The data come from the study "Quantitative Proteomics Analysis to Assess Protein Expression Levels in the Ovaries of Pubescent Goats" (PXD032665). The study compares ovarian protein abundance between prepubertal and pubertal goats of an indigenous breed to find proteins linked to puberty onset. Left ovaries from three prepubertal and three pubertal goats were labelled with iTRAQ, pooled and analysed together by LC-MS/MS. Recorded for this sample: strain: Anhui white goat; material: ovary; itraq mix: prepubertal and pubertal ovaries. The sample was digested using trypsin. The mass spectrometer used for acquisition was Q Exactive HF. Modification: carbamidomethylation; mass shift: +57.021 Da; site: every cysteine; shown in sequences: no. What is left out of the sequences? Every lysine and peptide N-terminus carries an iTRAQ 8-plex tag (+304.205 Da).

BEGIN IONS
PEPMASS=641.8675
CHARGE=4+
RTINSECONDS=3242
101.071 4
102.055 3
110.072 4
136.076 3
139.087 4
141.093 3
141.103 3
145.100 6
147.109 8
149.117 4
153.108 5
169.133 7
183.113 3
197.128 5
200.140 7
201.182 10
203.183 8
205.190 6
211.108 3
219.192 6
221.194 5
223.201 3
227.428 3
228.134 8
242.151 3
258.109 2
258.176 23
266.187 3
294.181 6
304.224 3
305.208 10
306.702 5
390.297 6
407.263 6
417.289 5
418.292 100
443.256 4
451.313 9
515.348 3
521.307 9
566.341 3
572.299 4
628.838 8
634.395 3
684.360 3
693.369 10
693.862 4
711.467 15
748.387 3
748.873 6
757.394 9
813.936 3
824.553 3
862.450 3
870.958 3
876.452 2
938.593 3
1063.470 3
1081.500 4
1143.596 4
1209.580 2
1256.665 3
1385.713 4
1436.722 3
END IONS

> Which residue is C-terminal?
Lysine (K).

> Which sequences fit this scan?
LPPVLNLQELEEYRDK
Assignment confidence: secure

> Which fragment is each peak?
y1 at 451.313; y2 at 566.341; y4²⁺ at 443.256; y6 at 1143.596; y6²⁺ at 572.299; y7 at 1256.665; y7²⁺ at 628.838; y8 at 1385.713; y8²⁺ at 693.369; y9²⁺ at 757.394; y10²⁺ at 813.936; y11²⁺ at 870.958; b1 at 418.292; b2 at 515.348; b4 at 711.467; b5 at 824.553; b6 at 938.593; y8-H2O²⁺ at 684.360; y9-H2O²⁺ at 748.387; y9-NH3²⁺ at 748.873; y11-NH3²⁺ at 862.450; a1 at 390.297; internal PV-CO at 169.133; internal PV at 197.128; internal LN-CO at 200.140; internal LN at 228.134; internal LQ at 242.151; internal QE at 258.109; internal PPV at 294.181; internal PPVL at 407.263; internal PPVLN at 521.307; imm Q at 101.071; imm E at 102.055; imm Y at 136.076; tag ion at 305.208

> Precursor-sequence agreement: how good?
Using the theoretical m/z of 641.8691, one obtains an error of -2.4 ppm.

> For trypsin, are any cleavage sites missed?
1 in total, after R14.

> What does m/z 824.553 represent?
The peak at m/z 824.553 comes from b5, that is, the first 5 residues (LPPVL), charge 1+.

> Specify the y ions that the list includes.
y1, y2, y4, y6, y7, y8, y9, y10 and y11.